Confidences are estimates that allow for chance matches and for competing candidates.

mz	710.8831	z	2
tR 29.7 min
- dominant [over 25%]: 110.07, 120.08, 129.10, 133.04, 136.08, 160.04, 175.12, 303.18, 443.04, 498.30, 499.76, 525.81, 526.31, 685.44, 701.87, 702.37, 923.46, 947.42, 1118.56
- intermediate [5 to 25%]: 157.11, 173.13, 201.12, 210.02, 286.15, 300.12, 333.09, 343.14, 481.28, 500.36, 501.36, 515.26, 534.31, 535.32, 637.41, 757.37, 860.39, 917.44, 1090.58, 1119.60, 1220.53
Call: RLLDLYSAGEQR
Estimated confidence: 90%
Molecular formula: C61H101N19O20; Backbone bonds with an ion: 3 of 11; From protein: Matrix remodeling-associated protein 8 (MXRA8, Q9BRK3); Organism: Homo sapiens
Peak identities: Y immonium (136.08), y1-18 (157.11), y1 (175.12), y2-17 (286.15), y2 (303.18), b4-17 (481.28), b4 (498.30), p-18^2 (701.87), p-17^2 (702.37), y8 (923.46)

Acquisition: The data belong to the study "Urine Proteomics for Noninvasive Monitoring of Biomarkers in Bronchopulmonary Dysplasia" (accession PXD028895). In terms of species, the sample is from Homo sapiens. Digestion: trypsin. Precursors were fragmented using HCD; instrument: Q Exactive.